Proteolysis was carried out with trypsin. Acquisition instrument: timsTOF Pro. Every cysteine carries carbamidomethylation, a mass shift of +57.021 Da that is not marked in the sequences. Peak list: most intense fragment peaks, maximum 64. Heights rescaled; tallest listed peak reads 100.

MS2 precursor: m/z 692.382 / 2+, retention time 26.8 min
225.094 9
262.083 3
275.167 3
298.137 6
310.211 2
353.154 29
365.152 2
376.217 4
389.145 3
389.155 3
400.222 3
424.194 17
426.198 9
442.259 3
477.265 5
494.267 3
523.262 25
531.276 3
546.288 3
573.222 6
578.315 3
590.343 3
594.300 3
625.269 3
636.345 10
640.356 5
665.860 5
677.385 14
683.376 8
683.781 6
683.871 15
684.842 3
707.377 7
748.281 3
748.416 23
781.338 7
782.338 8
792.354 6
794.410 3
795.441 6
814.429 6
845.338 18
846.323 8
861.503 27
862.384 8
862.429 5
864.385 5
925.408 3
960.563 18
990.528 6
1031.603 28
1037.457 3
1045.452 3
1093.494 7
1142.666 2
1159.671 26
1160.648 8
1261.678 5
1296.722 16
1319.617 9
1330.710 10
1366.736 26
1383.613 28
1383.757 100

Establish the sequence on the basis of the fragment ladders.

The precursor's neutral mass is 1382.749 Da, given m/z 692.382 and charge 2+.

y series, read from the C-terminus, beginning at water plus a proton (19.018):
y2 275.167: +256.149 = possibly K + Q (order not shown)
y3 376.217: +101.050 = T
y4 477.265: +101.048 = T
y5 590.343: +113.078 = L/I
y6 677.385: +87.042 = S
y7 748.416: +71.031 = A
y8 861.503: +113.087 = L/I
y9 960.563: +99.060 = V
y10 1031.603: +71.040 = A
y11 1159.671: +128.068 = Q
y12 1296.722: +137.051 = H
From the last y ion to the whole peptide (MH+): 87.03 = S

Stepping through the b ions from the N-terminus, beginning from a proton (1.007):
b2 225.094: +224.087 = possibly H + S (order not shown)
b3 353.154: +128.060 = Q
b4 424.194: +71.040 = A
b5 523.262: +99.068 = V
b6 636.345: +113.083 = L/I
b7 707.377: +71.032 = A
b8 794.410: +87.033 = S

Partial sequence: SHQAVLASLTT<256.149>. Leu and Ile weigh the same, so both are written L.

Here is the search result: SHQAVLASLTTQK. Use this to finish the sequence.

256.149: QK, 256.154 by calculation
The whole peptide comes to 1382.752 Da, against 1382.749 measured.

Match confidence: high, 99%
Ion assignments: prec 1383.76; b3 353.15; y10 1031.60; y8 861.50; y11 1159.67; b5 523.26; y7 748.42; y9 960.56; b4 424.19; y12 1296.72; prec-NH3++ 683.87; y6 677.39; b6 636.35; b2 225.09; prec-H2O++ 683.38; b7 707.38; b10-H2O 990.53; y4 477.27; y12-NH3++ 640.36; y3 376.22; y2 275.17; b8 794.41; b11-H2O++ 546.29; y5 590.34